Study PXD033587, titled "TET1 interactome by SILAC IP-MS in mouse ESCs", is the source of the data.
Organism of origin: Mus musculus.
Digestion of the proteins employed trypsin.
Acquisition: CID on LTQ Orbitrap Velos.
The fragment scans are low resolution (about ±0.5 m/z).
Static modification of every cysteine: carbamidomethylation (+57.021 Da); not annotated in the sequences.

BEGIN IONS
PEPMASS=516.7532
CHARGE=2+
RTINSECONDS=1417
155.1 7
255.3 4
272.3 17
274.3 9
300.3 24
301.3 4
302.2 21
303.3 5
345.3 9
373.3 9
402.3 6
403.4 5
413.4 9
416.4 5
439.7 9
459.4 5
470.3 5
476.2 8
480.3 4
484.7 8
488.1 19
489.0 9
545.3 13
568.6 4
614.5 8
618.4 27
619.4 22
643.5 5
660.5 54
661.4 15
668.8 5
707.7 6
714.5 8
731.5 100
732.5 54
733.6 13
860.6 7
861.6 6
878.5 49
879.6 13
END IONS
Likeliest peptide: GPFADENFK[Label:13C(6)15N(2)]
Assignment confidence: confident, 99%
Other contenders: -
Modified residues: a heavy SILAC label on K9 | Molecular formula: C41[13C]6H65N9[15N]2O15 | Monoisotopic mass: 1031.4804 Da | Matched intensity: 63% | Bonds covered: 5 of 8 | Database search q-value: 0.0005 | Precursor neutral mass: 1031.492 Da
Annotated peaks: 274.3: a3, 302.2: b3 or y2, 345.3: a4, 373.3: b4, 416.4: y3, 439.7: y7(2+), 470.3: b5-H2O, 488.1: b5, 545.3: y4, 660.5: y5, 661.4: y5 13C, 731.5: y6, 732.5: y6 13C, 878.5: y7, 879.6: y7 13C